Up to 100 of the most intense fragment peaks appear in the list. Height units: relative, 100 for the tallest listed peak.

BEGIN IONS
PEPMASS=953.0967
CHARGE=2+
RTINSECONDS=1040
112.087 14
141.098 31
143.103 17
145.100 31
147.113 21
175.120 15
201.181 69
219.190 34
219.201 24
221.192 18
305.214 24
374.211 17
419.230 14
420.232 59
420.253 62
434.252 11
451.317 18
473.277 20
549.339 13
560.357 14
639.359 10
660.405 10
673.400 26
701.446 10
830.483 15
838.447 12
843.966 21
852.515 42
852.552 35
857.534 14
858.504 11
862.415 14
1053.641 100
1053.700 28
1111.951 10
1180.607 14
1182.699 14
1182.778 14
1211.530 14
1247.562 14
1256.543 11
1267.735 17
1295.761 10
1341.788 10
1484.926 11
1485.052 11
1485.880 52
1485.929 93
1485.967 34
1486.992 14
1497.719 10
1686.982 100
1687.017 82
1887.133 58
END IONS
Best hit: (+304.21)-DK(+304.21)PVALSIVQAR (confidence 99%)
Matched intensity: 32%
Cleavages seen: 8 of 11
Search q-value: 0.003
Measured neutral mass: 1904.179 Da
Order not shown by the fragments: P3-V4, A5-L6, Q10-A11
Peak labels: y(10) (1053.641); y(11) (1485.929); y(8)-H2O 2+ (420.253); b(1) (420.232); b(2) (852.552); y(6) (673.400); y(4) (473.277); y(3) (374.211); y(1) (175.120); immonium R-NH3 (112.087); y(8) (857.534); b(7) 2+ (660.405)

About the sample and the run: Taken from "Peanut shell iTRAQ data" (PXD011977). Sample origin: Arachis hypogaea. Sample conditions: run type: fraction series; material: shell; extract: high-pH reversed-phase peptide fraction; itraq channels: mixed treatment conditions. The digestion used trypsin. The spectra were recorded on TripleTOF 5600.